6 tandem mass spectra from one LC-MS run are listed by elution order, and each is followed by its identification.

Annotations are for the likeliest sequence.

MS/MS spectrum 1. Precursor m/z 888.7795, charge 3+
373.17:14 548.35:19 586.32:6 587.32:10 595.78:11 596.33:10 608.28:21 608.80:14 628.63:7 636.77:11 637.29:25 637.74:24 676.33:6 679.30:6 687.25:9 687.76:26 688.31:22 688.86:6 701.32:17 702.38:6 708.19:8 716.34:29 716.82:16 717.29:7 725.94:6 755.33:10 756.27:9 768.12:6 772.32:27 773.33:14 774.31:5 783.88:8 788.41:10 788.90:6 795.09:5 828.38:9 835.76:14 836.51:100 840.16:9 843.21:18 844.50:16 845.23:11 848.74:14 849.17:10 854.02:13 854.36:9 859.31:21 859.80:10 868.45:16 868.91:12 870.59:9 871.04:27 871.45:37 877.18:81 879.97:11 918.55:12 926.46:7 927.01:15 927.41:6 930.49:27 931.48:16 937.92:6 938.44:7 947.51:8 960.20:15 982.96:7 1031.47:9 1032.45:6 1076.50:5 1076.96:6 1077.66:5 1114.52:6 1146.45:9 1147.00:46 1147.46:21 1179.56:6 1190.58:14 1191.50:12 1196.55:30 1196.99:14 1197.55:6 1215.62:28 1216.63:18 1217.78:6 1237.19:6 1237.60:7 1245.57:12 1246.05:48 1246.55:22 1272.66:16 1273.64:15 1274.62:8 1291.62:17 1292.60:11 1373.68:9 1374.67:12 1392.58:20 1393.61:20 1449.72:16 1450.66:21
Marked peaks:
373.17,y3
586.32,y5
701.32,y6
772.32,y7
843.21,y8
930.49,y9
1031.47,y10
1215.62,y12
608.28,y12++
1272.66,y13
636.77,y13++
1373.68,y14
687.25,y14++
788.41,y16++
845.23,y17++
755.33,b3
918.55,b4
1190.58,b7
1291.62,b8
1392.58,b9
1449.72,b10
1147.00,b19++
1246.05,b21++
836.51,y17-H2O++
1374.67,b9-H2O
937.92,b15-H2O++
702.38,y6 iso1
773.33,y7 iso1
931.48,y9 iso1
1032.45,y10 iso1
1191.50,b7 iso1
1216.63,y12 iso1
1273.64,y13 iso1
1292.60,b8 iso1
1393.61,b9 iso1
Rank 1: (+304.21)-WTYYGNTTTGPSTSAADNVVVR
Certainty: 99%
Modifications: a TMTpro tag on the N-terminus
Formula: C111[13C]7H179N29[15N]2O39
Calculated mass: 2663.3152 Da
Error: +0.6 ppm
Observed mass: 2663.317 Da
Order not shown by the fragments: W1-Y3, P11-S12, N18-V19

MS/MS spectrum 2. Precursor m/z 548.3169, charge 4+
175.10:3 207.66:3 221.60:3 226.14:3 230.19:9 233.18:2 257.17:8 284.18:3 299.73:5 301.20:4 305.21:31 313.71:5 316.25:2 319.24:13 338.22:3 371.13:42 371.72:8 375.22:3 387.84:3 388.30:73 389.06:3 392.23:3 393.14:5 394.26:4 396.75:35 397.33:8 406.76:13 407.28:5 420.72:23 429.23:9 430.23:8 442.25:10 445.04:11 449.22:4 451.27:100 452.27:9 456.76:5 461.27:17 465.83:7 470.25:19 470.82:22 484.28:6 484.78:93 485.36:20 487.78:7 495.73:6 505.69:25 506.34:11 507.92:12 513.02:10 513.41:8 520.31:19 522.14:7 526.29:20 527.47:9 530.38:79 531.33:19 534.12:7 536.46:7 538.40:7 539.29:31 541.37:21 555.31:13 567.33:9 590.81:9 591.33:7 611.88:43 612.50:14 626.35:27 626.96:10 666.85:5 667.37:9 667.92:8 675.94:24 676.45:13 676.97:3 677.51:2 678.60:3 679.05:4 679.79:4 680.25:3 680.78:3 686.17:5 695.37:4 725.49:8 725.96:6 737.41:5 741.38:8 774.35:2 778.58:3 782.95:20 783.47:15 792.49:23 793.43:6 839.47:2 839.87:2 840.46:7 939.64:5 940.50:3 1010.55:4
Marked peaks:
175.10,y1
567.33,y5
695.37,y6
792.49,y7
396.75,y7++
939.64,y8
470.25,y8++
1010.55,y9
505.69,y9++
555.31,y10++
611.88,y11++
675.94,y12++
451.27,y12+++
725.49,y13++
782.95,y14++
839.47,y15++
442.25,b1
513.41,b2
741.38,b4
840.46,b5
420.72,b5++
484.78,b6++
541.37,b7++
590.81,b8++
485.36,a2
626.35,b3 or b9++
793.43,y7 iso1
940.50,y8 iso1
Rank 1: (+304.21)-HALDVQIVAFPQHGVVR
Certainty: 99%
Modifications: a TMTpro tag on the N-terminus
Formula: C94[13C]7H161N27[15N]2O25
Calculated mass: 2189.2394 Da
Error: -0.4 ppm
Observed mass: 2189.238 Da
Order not shown by the fragments: H13-V16

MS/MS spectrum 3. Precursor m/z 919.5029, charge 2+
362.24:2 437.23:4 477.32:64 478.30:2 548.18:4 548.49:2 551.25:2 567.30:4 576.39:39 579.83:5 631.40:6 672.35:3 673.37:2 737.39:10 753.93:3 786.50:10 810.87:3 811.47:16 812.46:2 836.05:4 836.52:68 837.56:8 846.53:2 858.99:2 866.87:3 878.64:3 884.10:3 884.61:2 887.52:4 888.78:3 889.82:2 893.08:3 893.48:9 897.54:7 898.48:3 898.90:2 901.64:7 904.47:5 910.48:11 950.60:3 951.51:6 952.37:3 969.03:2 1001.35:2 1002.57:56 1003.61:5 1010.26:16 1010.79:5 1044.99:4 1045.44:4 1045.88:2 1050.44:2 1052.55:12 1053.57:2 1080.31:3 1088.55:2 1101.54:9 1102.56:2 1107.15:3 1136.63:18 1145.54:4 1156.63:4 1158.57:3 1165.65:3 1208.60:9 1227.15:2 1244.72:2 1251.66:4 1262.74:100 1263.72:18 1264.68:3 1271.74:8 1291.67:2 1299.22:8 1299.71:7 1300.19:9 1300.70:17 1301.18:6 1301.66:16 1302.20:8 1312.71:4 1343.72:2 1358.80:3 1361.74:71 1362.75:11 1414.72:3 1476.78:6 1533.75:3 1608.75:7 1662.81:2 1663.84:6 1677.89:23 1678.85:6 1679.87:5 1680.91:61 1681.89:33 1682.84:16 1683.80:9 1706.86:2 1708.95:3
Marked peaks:
567.30,y5
737.39,y7
836.52,y8
951.51,y9
1052.55,y10
1165.65,y11
1262.74,y12
1361.74,y13
1476.78,y14
362.24,b1
477.32,b2
576.39,b3
786.50,b5
887.52,b6
1002.57,b7
1101.54,b8
1158.57,b9
1271.74,b10
1358.80,b11
1663.84,b14
1244.72,y12-H2O
1343.72,y13-H2O
548.49,a3
910.48,parent-H2O++
478.30,b2 iso1
837.56,y8 iso1
952.37,y9 iso1
1003.61,b7 iso1
1053.57,y10 iso1
1102.56,b8 iso1
1263.72,y12 iso1
1362.75,y13 iso1
Rank 1: (+304.21)-GDVPITDVGLSAYAR
Certainty: 99%
Modifications: a TMTpro tag on the N-terminus
Formula: C75[13C]7H133N19[15N]2O26
Calculated mass: 1836.9906 Da
Error: +0.3 ppm
Observed mass: 1836.991 Da
Order not shown by the fragments: A12-A14

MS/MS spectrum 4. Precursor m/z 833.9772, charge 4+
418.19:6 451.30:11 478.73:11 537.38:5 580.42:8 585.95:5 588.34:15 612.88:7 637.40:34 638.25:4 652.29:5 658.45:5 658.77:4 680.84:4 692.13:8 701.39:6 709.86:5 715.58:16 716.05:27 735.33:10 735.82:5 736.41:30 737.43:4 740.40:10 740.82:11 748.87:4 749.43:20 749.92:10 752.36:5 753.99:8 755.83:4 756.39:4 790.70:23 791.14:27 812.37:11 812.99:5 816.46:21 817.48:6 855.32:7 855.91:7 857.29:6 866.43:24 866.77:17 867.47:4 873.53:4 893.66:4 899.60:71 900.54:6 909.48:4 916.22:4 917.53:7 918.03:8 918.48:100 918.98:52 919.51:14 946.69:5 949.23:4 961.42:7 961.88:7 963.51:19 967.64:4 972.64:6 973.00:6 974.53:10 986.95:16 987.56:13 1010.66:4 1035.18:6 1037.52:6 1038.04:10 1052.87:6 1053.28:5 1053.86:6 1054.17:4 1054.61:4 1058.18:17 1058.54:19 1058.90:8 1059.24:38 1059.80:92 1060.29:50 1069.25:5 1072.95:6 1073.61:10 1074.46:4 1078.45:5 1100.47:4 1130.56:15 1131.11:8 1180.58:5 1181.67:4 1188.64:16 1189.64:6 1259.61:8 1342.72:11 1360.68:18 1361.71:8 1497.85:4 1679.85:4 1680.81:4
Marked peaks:
451.30,y1
580.42,y2
637.40,y3
736.41,y4
963.51,y6
812.37,y9++
918.48,y11++
986.95,y12++
1038.04,y13++
692.13,y13+++
716.05,y14+++
1130.56,y15++
753.99,y15+++
588.34,b3
701.39,b4
816.46,b5
917.53,b6
974.53,b7
1073.61,b8
1188.64,b9
1360.68,b11
680.84,b11++
1497.85,b12
749.43,b12++
855.32,b14++
790.70,b17+++
866.43,b19+++
1342.72,b11-H2O
740.40,b12-H2O++
899.60,b20+++ or b6-H2O
1259.61,b10 or y18++
638.25,y3 iso1
737.43,y4 iso1
1074.46,b8 iso1
1189.64,b9 iso1
1361.71,b11 iso1
Rank 1: (+304.21)-IAVLDTGVDATHPDLK(+304.21)DQVVGEK(+304.21)
Certainty: 99%
Modifications: a TMTpro tag on the N-terminus, a TMTpro tag on K16 and a TMTpro tag on K23
Formula: C129[13C]21H249N31[15N]6O46
Calculated mass: 3331.8809 Da
Error: -0.4 ppm
Observed mass: 3331.880 Da
Order not shown by the fragments: I1-V3, P13-D14, L15-D17, Q18-V19

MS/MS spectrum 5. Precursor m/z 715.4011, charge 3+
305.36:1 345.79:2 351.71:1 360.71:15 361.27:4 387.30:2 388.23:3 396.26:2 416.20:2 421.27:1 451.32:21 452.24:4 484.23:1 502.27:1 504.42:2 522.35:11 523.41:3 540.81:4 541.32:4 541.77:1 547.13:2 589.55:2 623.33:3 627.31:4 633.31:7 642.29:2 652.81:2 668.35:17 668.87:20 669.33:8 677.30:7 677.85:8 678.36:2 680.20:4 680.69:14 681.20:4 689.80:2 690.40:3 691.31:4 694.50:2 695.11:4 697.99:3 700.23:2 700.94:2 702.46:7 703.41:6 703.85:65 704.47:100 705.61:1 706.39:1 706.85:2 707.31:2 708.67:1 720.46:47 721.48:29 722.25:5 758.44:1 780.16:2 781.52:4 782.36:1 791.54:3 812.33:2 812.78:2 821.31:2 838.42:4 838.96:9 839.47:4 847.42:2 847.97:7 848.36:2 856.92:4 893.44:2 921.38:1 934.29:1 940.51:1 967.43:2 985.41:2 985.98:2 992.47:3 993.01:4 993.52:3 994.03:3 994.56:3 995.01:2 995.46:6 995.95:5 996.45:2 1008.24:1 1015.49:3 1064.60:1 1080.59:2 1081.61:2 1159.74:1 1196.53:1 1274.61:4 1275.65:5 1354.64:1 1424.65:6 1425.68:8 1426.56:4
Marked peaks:
451.32,y1
522.35,y2
623.33,y3
720.46,y4
360.71,y4++
791.54,y5
396.26,y5++
1064.60,y8
668.35,b3
781.52,b4
1424.65,b10
847.42,b13++
702.46,y4-H2O
703.85,b10-H2O++
452.24,y1 iso1
523.41,y2 iso1
721.48,y4 iso1
782.36,b4 iso1
Rank 1: (+304.21)-AEYIWIDGTAPTAK(+304.21)
Certainty: 99%
Modifications: a TMTpro tag on the N-terminus and a TMTpro tag on K14
Formula: C87[13C]14H156N18[15N]4O28
Calculated mass: 2143.1811 Da
Error: +0.2 ppm
Observed mass: 2143.181 Da
Order not shown by the fragments: A1-Y3, W5-I6, D7-T9

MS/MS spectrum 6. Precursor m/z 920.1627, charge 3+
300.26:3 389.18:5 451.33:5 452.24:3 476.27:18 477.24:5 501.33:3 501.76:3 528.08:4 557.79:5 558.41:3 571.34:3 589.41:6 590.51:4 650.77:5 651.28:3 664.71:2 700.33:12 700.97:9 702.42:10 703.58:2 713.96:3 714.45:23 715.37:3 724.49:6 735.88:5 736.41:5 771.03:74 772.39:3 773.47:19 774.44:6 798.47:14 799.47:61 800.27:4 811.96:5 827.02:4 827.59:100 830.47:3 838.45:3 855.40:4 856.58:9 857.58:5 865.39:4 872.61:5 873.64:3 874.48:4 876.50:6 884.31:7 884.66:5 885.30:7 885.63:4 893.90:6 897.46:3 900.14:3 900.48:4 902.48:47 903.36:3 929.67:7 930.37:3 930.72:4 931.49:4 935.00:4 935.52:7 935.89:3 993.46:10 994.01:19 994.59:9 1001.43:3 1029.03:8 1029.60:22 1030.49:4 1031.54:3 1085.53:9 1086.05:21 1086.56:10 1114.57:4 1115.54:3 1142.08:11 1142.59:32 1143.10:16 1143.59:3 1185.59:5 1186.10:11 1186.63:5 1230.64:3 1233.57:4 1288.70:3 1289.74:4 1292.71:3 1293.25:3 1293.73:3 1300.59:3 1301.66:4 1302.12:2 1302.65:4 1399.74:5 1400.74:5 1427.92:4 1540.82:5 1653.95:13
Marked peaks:
389.18,y3
476.27,y4
589.41,y5
702.42,y6
773.47,y7
872.61,y8
929.67,y9
1288.70,y12
558.41,b3
930.37,b7
1001.43,b8
1114.57,b9
1300.59,b11
1399.74,b12
700.33,b12++
735.88,b13++
993.46,b18++
1029.03,b19++
1086.05,b20++
1142.59,b21++
1186.10,b22++
1292.71,b24++
902.48,a7
1086.56,a9
477.24,y4 iso1
703.58,y6 iso1
774.44,y7 iso1
873.64,y8 iso1
1115.54,b9 iso1
1400.74,b12 iso1
Rank 1: (+304.21)-GPVEDGAALDAVAEETGVALLSLTR
Certainty: 90%
Modifications: a TMTpro tag on the N-terminus
Formula: C113[13C]7H201N29[15N]2O42
Calculated mass: 2757.4721 Da
Error: -2.1 ppm
Observed mass: 2757.466 Da
Order not shown by the fragments: G1-V3, E4-A7, D10-A11, E14-T16, L23-T24

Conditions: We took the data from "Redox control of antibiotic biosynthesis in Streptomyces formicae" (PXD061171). Taxonomy: Streptomyces formicae. The sample: material: whole-cell biomass; medium: SFM agar; time: 5 days growth. Proteins were proteolysed with trypsin. Spectra were acquired by CID fragmentation; the instrument was Orbitrap Eclipse. MS2 resolution: low (0.5 m/z tolerance).